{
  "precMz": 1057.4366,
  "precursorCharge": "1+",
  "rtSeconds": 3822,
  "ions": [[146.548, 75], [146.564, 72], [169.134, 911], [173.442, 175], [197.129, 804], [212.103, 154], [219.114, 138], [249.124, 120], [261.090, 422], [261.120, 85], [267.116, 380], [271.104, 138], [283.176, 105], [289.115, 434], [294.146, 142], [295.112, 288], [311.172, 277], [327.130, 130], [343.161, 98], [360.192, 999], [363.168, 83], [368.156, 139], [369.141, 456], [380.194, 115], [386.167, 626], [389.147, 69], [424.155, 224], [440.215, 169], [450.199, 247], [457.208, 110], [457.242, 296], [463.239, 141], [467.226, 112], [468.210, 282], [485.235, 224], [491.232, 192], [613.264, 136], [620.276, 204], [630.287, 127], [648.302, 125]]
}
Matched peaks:
261.090  y2-H2O
261.120  a3
289.115  b3
311.172  internal NPV
360.192  internal PVY
368.156  b4-H2O
369.141  b4-NH3
386.167  b4
424.155  internal YME
457.242  a5
467.226  b5-H2O
468.210  b5-NH3
485.235  b5
491.232  internal PVYM
620.276  internal PVYME
630.287  b6-H2O
648.302  b6
Ranked matches:
  SSNPVYMEM (0.99)
Matched intensity: 52% | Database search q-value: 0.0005 | Protein: BLOC-2 complex member HPS5 (HPS5, Q9UPZ3) | Location: 817-825 | Taxon: Homo sapiens | Residues the ladder does not order: S1-N3, M7-M9

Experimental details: The sample under study is from Homo sapiens. Undigested sample; no protease applied. MS instrument: Orbitrap Fusion.